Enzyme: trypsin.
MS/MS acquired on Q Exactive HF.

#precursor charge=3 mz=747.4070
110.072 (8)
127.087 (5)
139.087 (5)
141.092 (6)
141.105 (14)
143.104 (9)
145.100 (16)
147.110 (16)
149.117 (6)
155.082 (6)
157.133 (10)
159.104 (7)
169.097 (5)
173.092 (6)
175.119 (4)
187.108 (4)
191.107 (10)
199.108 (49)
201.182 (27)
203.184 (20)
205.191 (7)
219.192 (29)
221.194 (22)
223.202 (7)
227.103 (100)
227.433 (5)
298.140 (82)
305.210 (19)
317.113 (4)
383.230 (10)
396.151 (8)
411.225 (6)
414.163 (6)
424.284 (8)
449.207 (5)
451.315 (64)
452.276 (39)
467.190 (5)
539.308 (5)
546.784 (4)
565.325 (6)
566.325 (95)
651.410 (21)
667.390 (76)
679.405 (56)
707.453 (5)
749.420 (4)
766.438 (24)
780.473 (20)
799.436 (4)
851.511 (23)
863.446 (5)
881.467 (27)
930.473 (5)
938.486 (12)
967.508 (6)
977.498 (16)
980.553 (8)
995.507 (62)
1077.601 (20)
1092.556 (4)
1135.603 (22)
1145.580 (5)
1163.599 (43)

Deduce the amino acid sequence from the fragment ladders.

For the precursor at m/z 747.4070 in charge state 3+, the neutral mass is 2239.199 Da.

y series, reading in from the C-terminus, initial value water plus a proton (19.018):
y1 451.315: +432.297 = K(+304.21)
y3 667.390: +216.075 = possibly D + T, or E + S
y4 780.473: +113.083 = L/I
y5 851.511: +71.038 = A
y6 980.553: +129.042 = E
y7 1077.601: +97.048 = P
Taking the last y ion from MH+ leaves 1162.61 = a gap, not read here

b ions read from the N-terminal end; the starting point is a proton (1.007):
b1 452.276: +451.269 = F with the terminal +304.21
b2 566.325: +114.049 = N
b3 679.405: +113.080 = L/I
b4 766.438: +87.033 = S
b5 881.467: +115.029 = perhaps D
b6 938.486: +57.019 = G
b7 995.507: +57.021 = G
b8 1092.556: +97.049 = P
b9 1163.599: +71.043 = A

So far the sequence reads (+304.21)-FNLS<gap 115.029>GGPAPEAL<gap 216.075>K(+304.21), with masses in place of the unread parts. L = Leu or Ile.

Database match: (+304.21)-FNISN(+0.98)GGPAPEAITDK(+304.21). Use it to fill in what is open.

115.029 Da is N(+0.98), whose residues add up to 115.027.
216.075 Da is TD, whose residues add up to 216.075.
Total: 2239.195 Da calculated, 2239.199 Da from the precursor.

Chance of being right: 99%
Peak labels:
ion	m/z
y1	451.315
y3	667.390
y4	780.473
y5	851.511
y6	980.553
y7	1077.601
y7²⁺	539.308
b1	452.276
b2	566.325
b3	679.405
b4	766.438
b5	881.467
b6	938.486
b7	995.507
b8	1092.556
b9	1163.599
b4-NH3	749.420
b5-H2O	863.446
b7-H2O	977.498
b9-H2O	1145.580
a1	424.284
a3	651.410
a7	967.508
a9	1135.603
int. GP-CO	127.087
int. GP	155.082
int. PA	169.097
int. PE-CO	199.108
int. PE	227.103
int. APE	298.140
int. PEAI	411.225
cleaved tag	305.210